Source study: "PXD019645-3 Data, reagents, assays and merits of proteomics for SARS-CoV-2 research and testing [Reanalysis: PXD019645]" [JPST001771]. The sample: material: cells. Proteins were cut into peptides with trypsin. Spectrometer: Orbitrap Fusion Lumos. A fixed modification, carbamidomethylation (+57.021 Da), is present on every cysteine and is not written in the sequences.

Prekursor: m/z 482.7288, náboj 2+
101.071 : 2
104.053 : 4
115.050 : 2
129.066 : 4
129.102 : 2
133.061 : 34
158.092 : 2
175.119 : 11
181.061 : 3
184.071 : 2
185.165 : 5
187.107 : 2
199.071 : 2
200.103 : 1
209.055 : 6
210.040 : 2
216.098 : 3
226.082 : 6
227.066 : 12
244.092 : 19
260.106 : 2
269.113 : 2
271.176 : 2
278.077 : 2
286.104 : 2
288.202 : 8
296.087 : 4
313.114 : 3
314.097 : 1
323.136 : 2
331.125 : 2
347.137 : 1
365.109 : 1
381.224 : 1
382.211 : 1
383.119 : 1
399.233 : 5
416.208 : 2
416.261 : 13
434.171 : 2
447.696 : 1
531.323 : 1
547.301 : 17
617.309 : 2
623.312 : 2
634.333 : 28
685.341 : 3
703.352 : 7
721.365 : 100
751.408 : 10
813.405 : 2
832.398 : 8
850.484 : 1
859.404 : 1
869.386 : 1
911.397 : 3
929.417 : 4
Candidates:
* DQSSMQLR | 0.99
Mods: none | Calculated monoisotopic mass: 963.4444 Da | Mass error: -1.4 ppm | Intensity explained: 70% | Bond coverage: 6 of 7 | Precursor neutral mass: 963.443 Da
Annotation:
101.071: imm(Q)
104.053: imm(M)
158.092: y1-NH3
175.119: y1
216.098: a2
226.082: b2-H2O
227.066: b2-NH3
244.092: b2
260.106: internal MQ
271.176: y2-NH3
288.202: y2
313.114: b3-H2O
314.097: b3-NH3
331.125: b3
347.137: internal SMQ
399.233: y3-NH3
416.208: y7-H2O++
416.261: y3
434.171: internal QSSM
547.301: y4
617.309: y5-NH3
634.333: y5
703.352: y6-H2O
721.365: y6
832.398: y7-NH3